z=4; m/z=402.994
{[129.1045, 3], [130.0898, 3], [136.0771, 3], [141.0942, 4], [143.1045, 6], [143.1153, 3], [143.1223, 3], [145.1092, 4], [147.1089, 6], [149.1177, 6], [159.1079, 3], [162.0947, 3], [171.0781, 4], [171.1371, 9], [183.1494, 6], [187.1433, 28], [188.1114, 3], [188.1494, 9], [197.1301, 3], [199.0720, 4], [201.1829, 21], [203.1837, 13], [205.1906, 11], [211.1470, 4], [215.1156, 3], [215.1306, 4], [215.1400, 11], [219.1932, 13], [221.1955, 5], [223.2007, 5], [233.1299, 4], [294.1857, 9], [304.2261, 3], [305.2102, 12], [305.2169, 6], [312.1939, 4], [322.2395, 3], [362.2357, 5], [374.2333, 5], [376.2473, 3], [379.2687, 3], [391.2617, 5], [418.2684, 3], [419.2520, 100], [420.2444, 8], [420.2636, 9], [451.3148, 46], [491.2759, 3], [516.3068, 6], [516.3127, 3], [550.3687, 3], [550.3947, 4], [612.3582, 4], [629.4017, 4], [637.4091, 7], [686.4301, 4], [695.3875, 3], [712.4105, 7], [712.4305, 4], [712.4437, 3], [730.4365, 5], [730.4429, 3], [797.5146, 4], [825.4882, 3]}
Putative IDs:
  (+304.21)-NPLTLESVK(+304.21): 99%
Modified residues: an iTRAQ 8-plex tag on the N-terminus and an iTRAQ 8-plex tag on K9 | Molecular formula: C58[13C]14H125N17[15N]2O21 | Calculated monoisotopic mass: 1607.9708 Da | Cleavages seen: 7 of 8 | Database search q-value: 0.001 | Protein match: Phosphoglucomutase 2 (PGM2, A0ABI7YVM4) | Location: 28-36 | Taxon: Felis catus | Stretches of unproven order: L5-E6
Identified fragments: 305.2102 -> intact tag; 391.2617 -> a1+; 419.2520 -> b1+; 451.3148 -> y1+; 516.3068 -> b2+; 550.3947 -> y2+; 612.3582 -> b3-NH3+; 629.4017 -> b3+; 637.4091 -> y3+; 712.4305 -> b4-H2O+; 730.4429 -> b4+

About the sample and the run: The specimen is from Felis catus. Proteolysis: trypsin. MS/MS acquired on TripleTOF 5600.